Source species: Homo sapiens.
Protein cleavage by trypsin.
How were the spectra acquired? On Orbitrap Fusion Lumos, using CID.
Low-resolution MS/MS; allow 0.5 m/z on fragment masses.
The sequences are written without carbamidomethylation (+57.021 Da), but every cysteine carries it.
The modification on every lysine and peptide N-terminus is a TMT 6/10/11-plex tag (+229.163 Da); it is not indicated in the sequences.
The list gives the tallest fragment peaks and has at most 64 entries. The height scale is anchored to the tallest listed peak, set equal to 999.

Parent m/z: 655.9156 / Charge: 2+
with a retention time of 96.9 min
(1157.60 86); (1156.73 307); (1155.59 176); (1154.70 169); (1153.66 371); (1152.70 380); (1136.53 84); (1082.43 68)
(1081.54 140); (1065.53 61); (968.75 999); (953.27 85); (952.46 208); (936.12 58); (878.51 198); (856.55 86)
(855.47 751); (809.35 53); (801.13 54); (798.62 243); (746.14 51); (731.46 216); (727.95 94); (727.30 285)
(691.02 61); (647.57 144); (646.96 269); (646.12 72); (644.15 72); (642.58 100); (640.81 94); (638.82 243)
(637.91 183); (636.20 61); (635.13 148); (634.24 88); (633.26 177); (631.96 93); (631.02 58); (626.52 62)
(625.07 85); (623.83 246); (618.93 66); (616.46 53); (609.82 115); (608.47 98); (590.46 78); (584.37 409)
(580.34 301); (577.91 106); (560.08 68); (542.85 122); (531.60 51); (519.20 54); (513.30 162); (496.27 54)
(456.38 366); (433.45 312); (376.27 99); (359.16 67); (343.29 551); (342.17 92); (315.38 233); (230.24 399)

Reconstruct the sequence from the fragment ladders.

For precursor m/z 655.9156 and charge 2+: neutral mass 1309.817 Da.

y ions read from the C-terminal end; the starting point is water plus a proton (19.018):
y1 376.27: +357.25 = K(+229.16)
y2 433.45: +57.18 = G
y3 580.34: +146.89 = F
y4 727.30: +146.96 = F
y 855.47: +128.17 = a gap that could be Q, or A + G
y 968.75: +113.28 = L/I
From: last y ion; to: whole peptide (MH+); difference: 342.07 = L/I with the terminal +229.16

b series from the N-terminal end, starting value H+ (1.007):
b1 343.29: +342.28 = L/I with the terminal +229.16
b2 456.38: +113.09 = L/I
b3 513.30: +56.92 = G
b4 584.37: +71.07 = A
b5 731.46: +147.09 = F
b6 878.51: +147.05 = F
Final b -> MH+ less water: 414.30 = a gap that could be G + K(+229.16)

The matching peptide is ILGAFFGK; 1309.816 Da is its calculated mass. The steps do not tell L from I, so the letters chosen there are not shown by the ladders.

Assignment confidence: 99%
Assignments: y1 = 376.27, y2 = 433.45, y3 = 580.34, y4 = 727.30, y6 = 855.47, y7 = 968.75, b1 = 343.29, b2 = 456.38, b3 = 513.30, b4 = 584.37, b5 = 731.46, b6 = 878.51, y1-NH3 = 359.16, b3-NH3 = 496.27, a1 = 315.38, precursor-H2O++ = 646.96, y6 isotope = 856.55